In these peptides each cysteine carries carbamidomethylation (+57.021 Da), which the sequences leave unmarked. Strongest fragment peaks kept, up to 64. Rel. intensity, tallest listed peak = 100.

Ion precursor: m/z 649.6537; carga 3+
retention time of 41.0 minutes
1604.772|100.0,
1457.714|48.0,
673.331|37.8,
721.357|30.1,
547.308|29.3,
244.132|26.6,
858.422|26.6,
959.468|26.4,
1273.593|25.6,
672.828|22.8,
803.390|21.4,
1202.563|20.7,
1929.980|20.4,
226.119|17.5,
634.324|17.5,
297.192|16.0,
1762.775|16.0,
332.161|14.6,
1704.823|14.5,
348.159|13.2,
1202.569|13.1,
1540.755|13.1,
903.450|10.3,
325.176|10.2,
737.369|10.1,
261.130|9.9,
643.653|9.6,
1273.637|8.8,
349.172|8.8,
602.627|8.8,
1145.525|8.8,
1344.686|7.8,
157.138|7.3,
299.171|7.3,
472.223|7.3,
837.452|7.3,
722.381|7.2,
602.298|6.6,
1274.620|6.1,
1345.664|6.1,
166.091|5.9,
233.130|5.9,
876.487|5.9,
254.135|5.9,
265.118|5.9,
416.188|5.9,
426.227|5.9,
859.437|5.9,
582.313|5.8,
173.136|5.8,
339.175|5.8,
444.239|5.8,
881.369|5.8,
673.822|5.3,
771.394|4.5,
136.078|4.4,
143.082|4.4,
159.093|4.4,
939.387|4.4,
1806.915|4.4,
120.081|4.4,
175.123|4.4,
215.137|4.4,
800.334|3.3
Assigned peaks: 120.081 [imm(F)], 143.082 [b2+], 159.093 [imm(W)], 175.123 [y1+], 226.119 [b3-H2O+], 233.130 [M(ox)L-CO internal], 244.132 [b3+], 261.130 [M(ox)L internal], 325.176 [b4-H2O+], 332.161 [M(ox)LA internal], 348.159 [TVM(ox) internal], 416.188 [AGWT internal], 472.223 [b5-H2O+], 547.308 [y5+], 602.298 [y17+++], 602.627 [y17+++ isotope], 634.324 [y6+], 643.653 [prec-H2O+++], 672.828 [y13++], 721.357 [y7+], 858.422 [y8+], 859.437 [y8+ isotope], 959.468 [y9+], 1145.525 [y10+], 1202.569 [y11+], 1273.593 [y12+], 1344.686 [y13+], 1457.714 [y14+], 1540.755 [y15-CH4SO+], 1604.772 [y15+]
ID: AATVM(ox)LAAGWTHSSPAGFR
Certainty: 0.99
Monoisotopic mass: 1945.9469 Da
Explained intensity: 63%
Measured neutral mass: 1945.939 Da
Order not fixed by the main ion series: P15-F18

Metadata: Digestion of the proteins employed trypsin.